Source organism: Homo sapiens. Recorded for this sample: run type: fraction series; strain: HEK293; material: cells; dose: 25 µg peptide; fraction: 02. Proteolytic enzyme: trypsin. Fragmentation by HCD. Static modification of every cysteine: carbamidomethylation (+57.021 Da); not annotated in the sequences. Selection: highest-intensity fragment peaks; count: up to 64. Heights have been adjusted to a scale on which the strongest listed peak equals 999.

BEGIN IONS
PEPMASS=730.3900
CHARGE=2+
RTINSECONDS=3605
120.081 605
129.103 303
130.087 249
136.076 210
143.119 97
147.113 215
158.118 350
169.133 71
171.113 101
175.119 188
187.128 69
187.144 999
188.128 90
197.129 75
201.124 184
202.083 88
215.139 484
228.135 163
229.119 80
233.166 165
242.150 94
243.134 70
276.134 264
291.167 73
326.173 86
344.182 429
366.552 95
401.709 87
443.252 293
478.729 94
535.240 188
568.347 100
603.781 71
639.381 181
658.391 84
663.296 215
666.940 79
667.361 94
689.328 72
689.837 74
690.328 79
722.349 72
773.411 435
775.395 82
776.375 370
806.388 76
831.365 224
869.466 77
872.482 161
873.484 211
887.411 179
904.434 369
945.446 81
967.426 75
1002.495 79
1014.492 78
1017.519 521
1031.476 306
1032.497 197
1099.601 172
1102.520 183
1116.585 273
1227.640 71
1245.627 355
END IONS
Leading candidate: TIEVLQLQDQ[Deamidated]GSK
Reliability: 95%
Molecular formula: C62H106N16O24
Calculated monoisotopic mass: 1458.7566 Da
Mass error: +6.1 ppm
Backbone bonds with an ion: 9 of 12
Protein: Large ribosomal subunit protein mL48 (MRPL48, Q96GC5)
Protein positions: 131-143
Taxon: Homo sapiens
What each peak is: a2 187.144 | y9 1017.519 | b2 215.139 | b3 344.182 | y7 776.375 | y8 904.434 | y11 1245.627 | y1-H2O 129.103 | b4 443.252 | y10 1116.585 | y1-NH3 130.087 | y6 663.296 | y1 147.113 | y5 535.240 | internal EV-CO 201.124 | y8-NH3 887.411 | internal LQ 242.150 | b6-NH3 667.361 | b3-H2O 326.173 | internal EV 229.119 | b2-H2O 197.129 | y3 291.167 | y11-H2O 1227.640 | internal IE 243.134